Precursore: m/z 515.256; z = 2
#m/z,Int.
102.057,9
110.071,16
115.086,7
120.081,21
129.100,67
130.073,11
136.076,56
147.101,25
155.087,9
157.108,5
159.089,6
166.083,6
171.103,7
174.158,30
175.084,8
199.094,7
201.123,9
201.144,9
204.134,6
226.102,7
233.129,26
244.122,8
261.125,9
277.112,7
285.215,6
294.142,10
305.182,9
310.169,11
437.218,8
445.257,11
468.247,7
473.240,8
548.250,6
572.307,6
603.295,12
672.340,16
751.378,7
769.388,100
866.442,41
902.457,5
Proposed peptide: YPPGFYTGK
How sure: 99%
Could also be: none
Calculated monoisotopic mass: 1028.4967 Da
Precursor neutral mass: 1028.497 Da
Marked peaks:
120.081,Imm-F
136.076,Imm-Y
204.134,y2
233.129,a2
261.125,b2
305.182,y3
468.247,y4
672.340,y6
751.378,y7-H2O
769.388,y7
866.442,y8

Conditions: enzyme=trypsin.